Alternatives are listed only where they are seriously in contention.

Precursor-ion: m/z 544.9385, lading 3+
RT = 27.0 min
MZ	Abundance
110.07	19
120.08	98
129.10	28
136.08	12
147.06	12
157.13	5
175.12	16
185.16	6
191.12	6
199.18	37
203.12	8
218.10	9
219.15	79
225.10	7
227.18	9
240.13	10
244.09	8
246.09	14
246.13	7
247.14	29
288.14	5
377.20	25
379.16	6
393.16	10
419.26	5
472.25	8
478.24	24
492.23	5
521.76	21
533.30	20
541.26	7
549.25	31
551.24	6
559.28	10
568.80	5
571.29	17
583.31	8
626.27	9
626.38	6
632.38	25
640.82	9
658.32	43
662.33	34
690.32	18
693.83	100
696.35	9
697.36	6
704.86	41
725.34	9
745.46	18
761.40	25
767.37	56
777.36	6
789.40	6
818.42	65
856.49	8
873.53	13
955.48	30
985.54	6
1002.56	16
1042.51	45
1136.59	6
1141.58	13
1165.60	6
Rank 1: VFAC(pam)VSHGVLGDMAR (more likely than not, 75%)
Precursor neutral mass: 1631.794 Da
Labelled peaks: y1 at 175.12, y3 at 377.20, y5 at 549.25, y6 at 662.33, y7 at 761.40, y8 at 818.42, y9 at 955.48, y9++ at 478.24, y10 at 1042.51, y10++ at 521.76, y12++ at 658.32, y13++ at 693.83, y14++ at 767.37, b2 at 247.14, b4 at 492.23, b11 at 1141.58, b11++ at 571.29, a2 at 219.15, int. AC(pam)-CO at 218.10, int. SH at 225.10, int. AC(pam) at 246.09, int. FAC(pam) at 393.16, H immonium at 110.07, F immonium at 120.08

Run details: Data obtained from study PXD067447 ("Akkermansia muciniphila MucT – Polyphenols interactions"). The biological material was derived from Akkermansia muciniphila ATCC BAA-835. Digest: trypsin. Instrument = Orbitrap Exploris 480; fragmentation = HCD.